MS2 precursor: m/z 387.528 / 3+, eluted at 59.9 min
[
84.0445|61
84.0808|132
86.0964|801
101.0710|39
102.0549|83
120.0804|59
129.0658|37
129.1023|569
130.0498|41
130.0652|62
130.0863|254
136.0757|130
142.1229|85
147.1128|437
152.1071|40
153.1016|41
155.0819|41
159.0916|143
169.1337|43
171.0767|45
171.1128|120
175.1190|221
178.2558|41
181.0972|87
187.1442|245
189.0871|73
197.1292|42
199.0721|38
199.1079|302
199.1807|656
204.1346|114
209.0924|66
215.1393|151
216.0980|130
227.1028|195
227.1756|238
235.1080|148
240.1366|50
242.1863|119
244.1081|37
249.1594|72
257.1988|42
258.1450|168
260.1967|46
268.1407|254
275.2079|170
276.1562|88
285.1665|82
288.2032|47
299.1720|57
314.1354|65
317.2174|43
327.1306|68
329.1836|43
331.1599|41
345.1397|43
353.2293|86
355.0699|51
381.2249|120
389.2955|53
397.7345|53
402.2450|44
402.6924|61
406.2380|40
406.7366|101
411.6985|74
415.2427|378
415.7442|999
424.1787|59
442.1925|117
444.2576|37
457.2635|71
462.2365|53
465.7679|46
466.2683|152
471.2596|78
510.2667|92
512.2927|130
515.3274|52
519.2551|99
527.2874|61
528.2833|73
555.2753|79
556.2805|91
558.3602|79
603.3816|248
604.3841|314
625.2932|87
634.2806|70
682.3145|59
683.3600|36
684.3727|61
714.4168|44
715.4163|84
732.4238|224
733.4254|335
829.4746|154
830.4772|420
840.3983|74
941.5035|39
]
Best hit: QRIEDGWEK
Estimated probability: 99%
Mods: none; Chemical formula: C50H77N15O17; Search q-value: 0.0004; Measured neutral mass: 1159.562 Da; Residues whose order the peaks leave open: Q1-R2, I3-E4
Annotation: 84.04 [imm. E-18], 84.08 [imm. K-17], 86.10 [imm. L/I], 101.07 [a1], 102.05 [imm. E], 129.10 [y1-18], 130.09 [y1-17], 147.11 [y1], 159.09 [imm. W], 258.15 [y2-18], 268.14 [b2-17], 276.16 [y2], 285.17 [b2], 381.22 [b3-17], 462.24 [y3], 510.27 [b4-17], 519.26 [y4], 527.29 [b4], 625.29 [b5-17], 634.28 [y5], 682.31 [b6-17]

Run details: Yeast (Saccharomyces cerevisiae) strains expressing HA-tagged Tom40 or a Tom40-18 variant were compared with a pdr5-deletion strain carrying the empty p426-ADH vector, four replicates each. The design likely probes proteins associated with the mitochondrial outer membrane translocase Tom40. Sample conditions: organism: Saccharomyces cerevisiae. Protease used: trypsin. The fragments were produced by HCD.